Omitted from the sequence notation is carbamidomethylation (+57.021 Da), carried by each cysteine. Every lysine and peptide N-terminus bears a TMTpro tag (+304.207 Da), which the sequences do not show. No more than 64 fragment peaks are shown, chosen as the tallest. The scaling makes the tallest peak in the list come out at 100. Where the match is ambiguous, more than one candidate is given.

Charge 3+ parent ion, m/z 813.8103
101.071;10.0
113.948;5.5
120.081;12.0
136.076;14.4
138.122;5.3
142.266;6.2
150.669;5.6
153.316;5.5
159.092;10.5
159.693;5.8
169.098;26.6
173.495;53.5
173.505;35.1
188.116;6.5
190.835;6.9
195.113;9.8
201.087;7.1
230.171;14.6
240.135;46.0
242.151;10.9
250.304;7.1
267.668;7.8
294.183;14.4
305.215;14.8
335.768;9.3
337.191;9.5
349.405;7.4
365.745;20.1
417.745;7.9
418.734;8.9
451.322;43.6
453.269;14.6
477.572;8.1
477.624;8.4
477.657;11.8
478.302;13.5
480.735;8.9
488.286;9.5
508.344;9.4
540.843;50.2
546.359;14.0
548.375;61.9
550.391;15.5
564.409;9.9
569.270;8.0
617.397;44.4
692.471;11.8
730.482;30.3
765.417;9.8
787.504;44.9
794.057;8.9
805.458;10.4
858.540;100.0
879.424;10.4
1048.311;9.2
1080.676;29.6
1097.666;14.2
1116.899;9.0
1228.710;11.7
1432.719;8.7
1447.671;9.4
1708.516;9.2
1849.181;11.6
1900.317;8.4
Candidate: LQALQPAAMMPPVPAAPK [confident]
PTMs: only the fixed ones; Chemical formula: C99[13C]14H189N23[15N]4O27S2; Theoretical neutral mass: 2438.4039 Da; Error: +2.1 ppm; Explained intensity: 54%; Source protein: Disintegrin and metalloproteinase domain-containing protein 17 (Adam17, Q9Z0F8); Position in protein: 739-756; Measured neutral mass: 2438.409 Da; Stretches of unproven order: L1-Q2, P6-A8, P11-V13, P14-A16
Ions assigned:
  451.322 y1
  548.375 y2
  787.504 y5
  1080.676 y8
  540.843 y8^2+
  546.359 b2
  617.397 b3
  730.482 b4
  858.540 b5
  1097.666 b8
  1228.710 b9
  169.098 int(PA)
  195.113 int(PP)
  240.135 int(PAA)
  242.151 int(LQ)
  294.183 int(PPV)
  337.191 int(PAAP)
  101.071 Q immonium
  305.215 tag ion

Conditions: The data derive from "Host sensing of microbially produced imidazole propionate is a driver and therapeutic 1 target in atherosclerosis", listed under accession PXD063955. The sample was sourced from Mus musculus. The enzyme used for digestion was trypsin. Instrument and fragmentation method: Orbitrap Fusion, HCD.